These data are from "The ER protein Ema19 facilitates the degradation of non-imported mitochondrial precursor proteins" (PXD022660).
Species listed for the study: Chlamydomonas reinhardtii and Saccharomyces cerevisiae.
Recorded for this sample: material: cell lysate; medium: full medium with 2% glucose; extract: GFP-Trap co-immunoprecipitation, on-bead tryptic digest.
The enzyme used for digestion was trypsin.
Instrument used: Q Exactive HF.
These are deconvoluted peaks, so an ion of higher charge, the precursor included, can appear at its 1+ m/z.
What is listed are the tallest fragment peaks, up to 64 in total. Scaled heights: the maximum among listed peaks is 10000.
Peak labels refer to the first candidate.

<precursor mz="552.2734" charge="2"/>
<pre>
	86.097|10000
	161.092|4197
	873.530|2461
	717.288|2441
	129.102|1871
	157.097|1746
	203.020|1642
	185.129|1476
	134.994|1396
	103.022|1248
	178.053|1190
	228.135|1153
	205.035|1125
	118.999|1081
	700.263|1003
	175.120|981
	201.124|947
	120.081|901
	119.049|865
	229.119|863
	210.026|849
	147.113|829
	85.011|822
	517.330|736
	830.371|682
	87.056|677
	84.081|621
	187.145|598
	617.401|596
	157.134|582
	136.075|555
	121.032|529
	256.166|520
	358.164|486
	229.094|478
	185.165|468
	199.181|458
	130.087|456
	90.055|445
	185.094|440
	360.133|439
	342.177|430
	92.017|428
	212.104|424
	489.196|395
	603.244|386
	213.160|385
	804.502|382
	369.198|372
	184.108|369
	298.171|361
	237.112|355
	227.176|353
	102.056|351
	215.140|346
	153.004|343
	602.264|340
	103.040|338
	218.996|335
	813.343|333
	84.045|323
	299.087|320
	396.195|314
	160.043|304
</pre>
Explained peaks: imm(L/I) at 86.097 | y2 at 161.092 | b6 at 717.288 | b6-NH3 at 700.263 | a2 at 201.124 | b2 at 229.119 | b7 at 830.371 | imm(N) at 87.056 | y3-H2O at 256.166 | b3 at 358.164 | y1 at 90.055 | int MNN at 360.133 | int NNI at 342.177 | b4 at 489.196 | b5 at 603.244 | imm(E) at 102.056 | b7-NH3 at 813.343 | imm(E-H2O) at 84.045
Assignment: VEEMNNIIAA
How sure: very high
Competing matches: none found
PTMs: none | Calculated monoisotopic mass: 1102.5329 Da | Intensity explained: 42% | Bonds covered: 8 of 9 | Measured neutral mass: 1102.532 Da